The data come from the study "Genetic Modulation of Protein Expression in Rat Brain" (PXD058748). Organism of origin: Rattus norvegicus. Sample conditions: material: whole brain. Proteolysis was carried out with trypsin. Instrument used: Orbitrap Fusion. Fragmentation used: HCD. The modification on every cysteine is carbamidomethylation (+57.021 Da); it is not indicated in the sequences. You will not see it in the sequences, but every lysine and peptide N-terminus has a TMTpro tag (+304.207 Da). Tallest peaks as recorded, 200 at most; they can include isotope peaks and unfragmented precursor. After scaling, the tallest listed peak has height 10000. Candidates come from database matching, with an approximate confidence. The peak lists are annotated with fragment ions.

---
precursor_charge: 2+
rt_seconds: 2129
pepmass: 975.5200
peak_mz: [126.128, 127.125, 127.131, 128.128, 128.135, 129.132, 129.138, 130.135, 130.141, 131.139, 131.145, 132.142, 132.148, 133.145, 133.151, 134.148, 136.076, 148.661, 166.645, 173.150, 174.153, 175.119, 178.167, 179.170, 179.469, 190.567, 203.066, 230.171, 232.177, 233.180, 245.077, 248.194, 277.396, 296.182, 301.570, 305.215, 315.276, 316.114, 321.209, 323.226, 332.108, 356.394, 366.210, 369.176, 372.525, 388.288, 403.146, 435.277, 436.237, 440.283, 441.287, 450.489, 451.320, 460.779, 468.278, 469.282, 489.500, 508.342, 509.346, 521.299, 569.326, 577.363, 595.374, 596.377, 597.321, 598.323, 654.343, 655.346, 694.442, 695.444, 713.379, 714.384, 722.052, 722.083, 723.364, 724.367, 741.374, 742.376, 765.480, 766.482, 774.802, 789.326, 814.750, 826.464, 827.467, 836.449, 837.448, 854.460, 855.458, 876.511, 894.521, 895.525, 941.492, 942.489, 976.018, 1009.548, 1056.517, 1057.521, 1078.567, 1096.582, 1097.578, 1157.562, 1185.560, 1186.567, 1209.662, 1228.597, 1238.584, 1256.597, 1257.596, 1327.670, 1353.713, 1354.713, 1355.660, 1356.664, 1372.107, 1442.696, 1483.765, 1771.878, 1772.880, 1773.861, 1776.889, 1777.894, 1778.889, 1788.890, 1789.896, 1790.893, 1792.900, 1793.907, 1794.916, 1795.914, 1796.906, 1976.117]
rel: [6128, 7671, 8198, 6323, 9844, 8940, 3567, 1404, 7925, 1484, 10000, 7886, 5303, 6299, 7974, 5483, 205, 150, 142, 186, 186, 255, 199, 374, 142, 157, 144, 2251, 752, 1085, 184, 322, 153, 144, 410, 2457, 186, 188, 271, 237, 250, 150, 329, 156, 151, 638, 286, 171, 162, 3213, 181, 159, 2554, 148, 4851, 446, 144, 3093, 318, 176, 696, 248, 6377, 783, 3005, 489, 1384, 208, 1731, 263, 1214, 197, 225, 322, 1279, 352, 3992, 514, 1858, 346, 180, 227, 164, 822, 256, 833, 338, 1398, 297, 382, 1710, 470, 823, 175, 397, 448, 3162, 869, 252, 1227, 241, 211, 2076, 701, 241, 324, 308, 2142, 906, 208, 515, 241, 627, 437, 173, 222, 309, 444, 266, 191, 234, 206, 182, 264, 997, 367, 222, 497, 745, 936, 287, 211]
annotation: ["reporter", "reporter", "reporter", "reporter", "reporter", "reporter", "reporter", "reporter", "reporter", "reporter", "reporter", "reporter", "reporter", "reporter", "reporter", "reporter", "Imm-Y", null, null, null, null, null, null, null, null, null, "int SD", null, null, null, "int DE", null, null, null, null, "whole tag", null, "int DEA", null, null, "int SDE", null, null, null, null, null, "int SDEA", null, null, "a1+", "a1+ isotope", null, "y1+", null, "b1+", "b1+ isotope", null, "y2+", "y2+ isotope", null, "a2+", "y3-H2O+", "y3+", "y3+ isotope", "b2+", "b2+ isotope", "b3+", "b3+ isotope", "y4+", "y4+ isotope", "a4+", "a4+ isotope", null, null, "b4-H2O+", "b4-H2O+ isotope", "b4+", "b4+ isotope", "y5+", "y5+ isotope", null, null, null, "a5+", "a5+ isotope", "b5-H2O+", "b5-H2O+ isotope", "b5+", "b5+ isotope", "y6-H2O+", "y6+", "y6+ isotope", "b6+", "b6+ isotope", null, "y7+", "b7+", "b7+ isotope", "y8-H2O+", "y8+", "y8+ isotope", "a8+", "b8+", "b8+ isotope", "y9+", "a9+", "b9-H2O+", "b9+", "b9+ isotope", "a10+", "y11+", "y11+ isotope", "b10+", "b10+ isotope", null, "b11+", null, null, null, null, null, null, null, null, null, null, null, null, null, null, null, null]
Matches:
- YEGSISDEAVSGK	0.99
PTMs: only the fixed ones
Monoisotopic mass: 1949.0239 Da
Order not shown by the fragments: none